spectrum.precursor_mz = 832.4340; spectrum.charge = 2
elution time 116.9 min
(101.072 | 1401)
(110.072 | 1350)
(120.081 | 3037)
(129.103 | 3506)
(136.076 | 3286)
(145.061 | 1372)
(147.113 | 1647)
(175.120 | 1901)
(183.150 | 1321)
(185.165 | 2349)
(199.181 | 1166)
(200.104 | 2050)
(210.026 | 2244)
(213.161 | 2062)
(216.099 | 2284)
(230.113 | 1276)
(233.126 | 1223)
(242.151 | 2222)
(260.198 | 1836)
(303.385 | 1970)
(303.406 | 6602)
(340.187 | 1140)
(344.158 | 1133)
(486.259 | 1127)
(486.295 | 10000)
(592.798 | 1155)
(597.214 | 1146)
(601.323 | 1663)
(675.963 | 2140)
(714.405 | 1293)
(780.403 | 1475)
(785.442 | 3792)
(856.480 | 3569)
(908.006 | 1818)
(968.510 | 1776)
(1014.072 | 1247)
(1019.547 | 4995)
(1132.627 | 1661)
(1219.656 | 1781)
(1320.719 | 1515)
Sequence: SGAQTSIYAALDPELK (prob. 99%)
PTMs: none; Chemical formula: C73H118N18O26; Calculated monoisotopic mass: 1662.8465 Da; Mass error: +4.2 ppm; Bond coverage: 13 of 15; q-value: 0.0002; Order taken from the database: S1-G2, P13-E14
Peak identities:
(101.072 | 1401) [Imm-Q]
(110.072 | 1350) [none]
(120.081 | 3037) [none]
(129.103 | 3506) [y1-18]
(136.076 | 3286) [Imm-Y]
(145.061 | 1372) [b2]
(147.113 | 1647) [y1]
(175.120 | 1901) [none]
(183.150 | 1321) [none]
(185.165 | 2349) [none]
(199.181 | 1166) [none]
(200.104 | 2050) [int AQ]
(210.026 | 2244) [none]
(213.161 | 2062) [none]
(216.099 | 2284) [b3]
(230.113 | 1276) [int QT]
(233.126 | 1223) [none]
(242.151 | 2222) [none]
(260.198 | 1836) [y2]
(303.385 | 1970) [none]
(303.406 | 6602) [none]
(340.187 | 1140) [int PEL]
(344.158 | 1133) [b4]
(486.259 | 1127) [none]
(486.295 | 10000) [y4]
(592.798 | 1155) [none]
(597.214 | 1146) [none]
(601.323 | 1663) [y5]
(675.963 | 2140) [none]
(714.405 | 1293) [y6]
(780.403 | 1475) [y15-17(2+)]
(785.442 | 3792) [y7]
(856.480 | 3569) [y8]
(908.006 | 1818) [none]
(968.510 | 1776) [none]
(1014.072 | 1247) [none]
(1019.547 | 4995) [y9]
(1132.627 | 1661) [y10]
(1219.656 | 1781) [y11]
(1320.719 | 1515) [y12]

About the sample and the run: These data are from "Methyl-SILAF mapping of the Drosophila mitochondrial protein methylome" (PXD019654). Sample species: Drosophila melanogaster. Enzymatic digestion was performed using trypsin. Fragmentation by HCD.